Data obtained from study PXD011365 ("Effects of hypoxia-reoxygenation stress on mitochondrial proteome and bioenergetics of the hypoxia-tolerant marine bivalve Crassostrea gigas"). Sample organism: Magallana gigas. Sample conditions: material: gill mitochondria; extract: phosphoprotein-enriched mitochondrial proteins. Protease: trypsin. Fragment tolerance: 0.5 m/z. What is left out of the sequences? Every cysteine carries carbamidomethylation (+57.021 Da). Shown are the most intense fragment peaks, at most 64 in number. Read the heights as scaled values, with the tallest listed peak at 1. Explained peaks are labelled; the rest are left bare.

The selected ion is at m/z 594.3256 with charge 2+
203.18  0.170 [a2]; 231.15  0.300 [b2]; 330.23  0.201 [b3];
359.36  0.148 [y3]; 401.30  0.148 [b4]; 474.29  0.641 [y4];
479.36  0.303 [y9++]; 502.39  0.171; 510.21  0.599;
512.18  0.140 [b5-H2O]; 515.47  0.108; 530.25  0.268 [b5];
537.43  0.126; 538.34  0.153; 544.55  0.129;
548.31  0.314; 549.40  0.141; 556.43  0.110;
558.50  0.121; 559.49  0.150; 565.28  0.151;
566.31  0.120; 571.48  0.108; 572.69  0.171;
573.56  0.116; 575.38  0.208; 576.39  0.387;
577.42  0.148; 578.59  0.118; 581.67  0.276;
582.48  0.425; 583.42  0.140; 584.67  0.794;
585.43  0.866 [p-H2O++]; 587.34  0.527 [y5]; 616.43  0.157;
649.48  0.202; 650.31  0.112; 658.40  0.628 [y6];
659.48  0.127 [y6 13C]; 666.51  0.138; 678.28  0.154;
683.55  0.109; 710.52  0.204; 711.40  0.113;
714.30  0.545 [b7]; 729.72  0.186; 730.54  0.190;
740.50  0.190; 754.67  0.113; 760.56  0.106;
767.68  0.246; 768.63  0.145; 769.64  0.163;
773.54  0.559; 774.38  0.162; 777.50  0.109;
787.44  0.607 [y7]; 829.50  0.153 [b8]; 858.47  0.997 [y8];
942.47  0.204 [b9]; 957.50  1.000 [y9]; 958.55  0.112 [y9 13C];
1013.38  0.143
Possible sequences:
- VMVAEALDIAR: 0.99
Chemical formula: C51H90N14O16S; Matched intensity: 48%; Bond coverage: 8 of 10; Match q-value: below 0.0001; Measured neutral mass: 1186.637 Da